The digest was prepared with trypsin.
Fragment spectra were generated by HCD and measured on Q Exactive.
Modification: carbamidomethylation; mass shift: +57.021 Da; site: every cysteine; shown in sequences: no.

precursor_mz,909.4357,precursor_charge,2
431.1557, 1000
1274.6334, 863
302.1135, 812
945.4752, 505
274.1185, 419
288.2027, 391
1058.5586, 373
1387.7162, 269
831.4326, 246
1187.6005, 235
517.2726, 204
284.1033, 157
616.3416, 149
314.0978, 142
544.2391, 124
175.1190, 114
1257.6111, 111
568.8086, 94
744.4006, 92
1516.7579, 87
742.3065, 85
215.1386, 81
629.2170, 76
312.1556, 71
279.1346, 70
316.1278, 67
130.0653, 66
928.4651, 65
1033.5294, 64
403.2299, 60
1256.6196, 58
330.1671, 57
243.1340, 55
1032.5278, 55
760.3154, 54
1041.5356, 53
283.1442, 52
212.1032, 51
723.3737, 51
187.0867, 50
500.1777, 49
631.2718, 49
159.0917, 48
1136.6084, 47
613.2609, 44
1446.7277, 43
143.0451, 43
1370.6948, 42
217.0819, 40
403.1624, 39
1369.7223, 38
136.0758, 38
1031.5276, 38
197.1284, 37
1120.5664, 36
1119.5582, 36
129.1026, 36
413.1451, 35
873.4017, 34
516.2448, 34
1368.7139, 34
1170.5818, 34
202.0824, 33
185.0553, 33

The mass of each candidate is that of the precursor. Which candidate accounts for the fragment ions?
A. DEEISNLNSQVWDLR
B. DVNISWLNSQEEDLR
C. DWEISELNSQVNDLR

Option: C; peptide: DWEISELNSQVNDLR.

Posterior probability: 0.99
Fragment assignments: {"175.1190": "y(1) +R", "288.2027": "y(2) +L", "403.2299": "y(3) +D", "517.2726": "y(4) +N", "616.3416": "y(5) +V", "744.4006": "y(6) +Q", "831.4326": "y(7) +S", "945.4752": "y(8) +N", "1058.5586": "y(9) +L", "1187.6005": "y(10) +E", "1274.6334": "y(11) +S", "1387.7162": "y(12) +I", "1516.7579": "y(13) +E", "302.1135": "b(2) +DW", "431.1557": "b(3) +E", "544.2391": "b(4) +I", "631.2718": "b(5) +S", "760.3154": "b(6) +E", "873.4017": "b(7) +L", "1041.5356": "y(9)-NH3", "1170.5818": "y(10)-NH3", "1256.6196": "y(11)-H2O", "1257.6111": "y(11)-NH3", "1370.6948": "y(12)-NH3", "284.1033": "b(2)-H2O", "413.1451": "b(3)-H2O", "613.2609": "b(5)-H2O", "742.3065": "b(6)-H2O", "274.1185": "a(2)", "403.1624": "a(3)", "516.2448": "a(4)", "202.0824": "internal NS", "215.1386": "internal EI-CO", "217.0819": "internal SE", "243.1340": "internal EI", "312.1556": "internal EIS-H2O", "316.1278": "internal WE", "330.1671": "internal EIS", "159.0917": "immonium W"}